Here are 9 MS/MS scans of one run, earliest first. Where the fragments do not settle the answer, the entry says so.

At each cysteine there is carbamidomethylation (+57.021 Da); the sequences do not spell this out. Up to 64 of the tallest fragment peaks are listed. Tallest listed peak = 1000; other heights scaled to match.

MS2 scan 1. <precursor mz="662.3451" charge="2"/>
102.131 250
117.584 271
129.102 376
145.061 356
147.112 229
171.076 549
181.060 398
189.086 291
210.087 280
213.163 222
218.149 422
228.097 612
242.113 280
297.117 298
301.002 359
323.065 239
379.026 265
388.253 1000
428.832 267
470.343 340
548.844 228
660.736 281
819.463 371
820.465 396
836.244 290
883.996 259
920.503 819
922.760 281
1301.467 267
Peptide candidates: {"GSTSATGFNIGLAK": "strong, 90%"}
Explained peaks: 388.253 (y(4)), 920.503 (y(9)), 228.097 (b(3)-H2O), 218.149 (y(2)), 129.102 (y(1)-H2O), 819.463 (y(8)), 145.061 (b(2)), 147.112 (y(1))

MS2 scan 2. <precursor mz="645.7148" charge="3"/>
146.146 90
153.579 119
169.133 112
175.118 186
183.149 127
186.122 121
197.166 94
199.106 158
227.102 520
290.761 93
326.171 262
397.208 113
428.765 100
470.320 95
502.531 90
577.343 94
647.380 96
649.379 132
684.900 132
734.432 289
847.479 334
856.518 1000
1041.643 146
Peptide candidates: {"KLPEVAGAQGKPLSISALR": "strong, 90%"}
Explained peaks: 856.518 (y(8)), 227.102 (int. PE), 847.479 (y(17)++), 734.432 (y(15)++), 326.171 (int. PEV), 175.118 (y(1)), 199.106 (int. PE-CO), 1041.643 (y(10)), 649.379 (y(13)++), 684.900 (y(14)++), 186.122 (int. GK), 397.208 (int. PEVA), 428.765 (y(8)++)

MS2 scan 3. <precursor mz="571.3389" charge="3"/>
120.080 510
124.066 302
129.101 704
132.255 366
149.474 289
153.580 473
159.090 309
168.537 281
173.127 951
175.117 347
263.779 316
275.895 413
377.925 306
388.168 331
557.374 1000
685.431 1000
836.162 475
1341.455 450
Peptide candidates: {"QVLLTTQSGVQGIVLR": "weak, 60%"}
Explained peaks: 557.374 (y(5)), 685.431 (y(6)), 175.117 (y(1))

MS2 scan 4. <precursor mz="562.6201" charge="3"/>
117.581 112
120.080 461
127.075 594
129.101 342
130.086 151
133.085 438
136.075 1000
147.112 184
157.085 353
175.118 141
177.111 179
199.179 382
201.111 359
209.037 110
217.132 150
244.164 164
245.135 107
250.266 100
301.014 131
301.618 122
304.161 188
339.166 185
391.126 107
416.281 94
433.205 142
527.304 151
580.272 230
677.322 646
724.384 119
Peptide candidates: {"IKFEIGSAYPFEER": "strong, 90%"}
Explained peaks: 136.075 (imm(Y)), 677.322 (y(5)), 120.080 (imm(F)), 580.272 (y(4)), 304.161 (y(2)), 339.166 (y(5)++), 433.205 (y(3)), 175.118 (y(1))

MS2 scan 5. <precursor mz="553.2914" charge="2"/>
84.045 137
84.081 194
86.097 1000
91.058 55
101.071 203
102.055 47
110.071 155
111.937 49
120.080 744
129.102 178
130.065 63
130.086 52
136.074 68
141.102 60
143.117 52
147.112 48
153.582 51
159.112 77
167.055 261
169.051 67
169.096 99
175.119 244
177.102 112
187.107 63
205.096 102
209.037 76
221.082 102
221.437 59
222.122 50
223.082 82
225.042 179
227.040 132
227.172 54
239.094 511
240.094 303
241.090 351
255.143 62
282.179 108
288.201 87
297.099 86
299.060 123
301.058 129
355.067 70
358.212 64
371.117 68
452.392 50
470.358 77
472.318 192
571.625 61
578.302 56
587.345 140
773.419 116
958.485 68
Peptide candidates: {"FGQWDALLR": "very strong, 99%"}
Explained peaks: 86.097 (imm(L/I)), 120.080 (imm(F)), 175.119 (y(1)), 101.071 (imm(Q)), 472.318 (y(4)), 587.345 (y(5)), 84.045 (imm(Q-NH3)), 773.419 (y(6)), 177.102 (a(2)), 205.096 (b(2)), 288.201 (y(2)), 958.485 (y(8))

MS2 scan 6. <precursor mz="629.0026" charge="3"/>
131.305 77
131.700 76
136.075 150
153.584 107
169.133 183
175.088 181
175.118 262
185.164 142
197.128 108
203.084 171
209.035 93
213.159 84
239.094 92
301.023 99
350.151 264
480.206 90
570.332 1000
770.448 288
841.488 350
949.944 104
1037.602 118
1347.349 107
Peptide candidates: {"AMFVVGENPVASLPAQVR": "strong, 90%"}
Explained peaks: 570.332 (y(5)), 841.488 (y(8)), 770.448 (y(7)), 350.151 (b(3)), 175.118 (y(1)), 169.133 (int. PV-CO), 175.088 (a(2)), 203.084 (b(2)), 1037.602 (y(10)), 197.128 (int. PV)

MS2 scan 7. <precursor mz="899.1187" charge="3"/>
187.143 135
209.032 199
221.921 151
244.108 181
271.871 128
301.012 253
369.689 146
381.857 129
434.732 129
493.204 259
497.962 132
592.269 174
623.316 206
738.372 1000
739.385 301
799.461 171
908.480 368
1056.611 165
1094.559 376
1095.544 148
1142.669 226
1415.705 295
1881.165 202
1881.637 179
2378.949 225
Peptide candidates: {"TTFLLAHGSTTLDGWWGIPEEHVK": "weak, 60%"}
Explained peaks: 738.372 (y(6)), 1094.559 (y(9)), 908.480 (y(8)), 1415.705 (b(14)), 493.204 (int. PEEH), 623.316 (y(5)-H2O), 244.108 (int. GW), 592.269 (int. PEEHV), 369.689 (y(6)++)

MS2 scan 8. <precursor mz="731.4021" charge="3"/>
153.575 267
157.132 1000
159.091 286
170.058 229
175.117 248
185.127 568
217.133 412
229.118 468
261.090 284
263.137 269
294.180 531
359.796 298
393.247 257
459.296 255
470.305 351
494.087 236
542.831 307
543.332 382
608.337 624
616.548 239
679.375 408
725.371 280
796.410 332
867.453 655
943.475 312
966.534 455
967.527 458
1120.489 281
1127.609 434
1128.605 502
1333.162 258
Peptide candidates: {"ALFDKLGPVDAVVSTAGSAVFK": "strong, 90%"}
Explained peaks: 157.132 (a(2)), 867.453 (y(9)), 608.337 (y(6)), 185.127 (b(2)), 294.180 (y(2)), 1128.605 (b(11) isotope), 1127.609 (b(11)), 679.375 (y(7)), 393.247 (y(3))

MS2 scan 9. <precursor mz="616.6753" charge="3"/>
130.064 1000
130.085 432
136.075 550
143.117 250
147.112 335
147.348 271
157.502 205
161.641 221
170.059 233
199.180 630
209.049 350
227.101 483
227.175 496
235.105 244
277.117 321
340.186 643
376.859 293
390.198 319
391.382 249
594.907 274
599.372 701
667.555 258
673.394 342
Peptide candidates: {"IIFELGLSDFNPELIK": "strong, 90%"}
Explained peaks: 599.372 (y(5)), 340.186 (int. PEL), 199.180 (a(2)), 227.175 (b(2)), 130.085 (y(1)-NH3), 673.394 (b(6)), 147.112 (y(1))

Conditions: The sample derives from Nitrospira moscoviensis. Conditions of this sample: run type: fraction series; strain: M-1; genome: NZ_CP011801.1; material: cells; medium: NOB mineral salts medium with nitrite; setting: membrane bioreactor, steady state; extract: soluble protein fraction, high pH reversed-phase fractionated; fraction: high pH fraction 7. Proteolysis was carried out with trypsin. MS used: Q Exactive.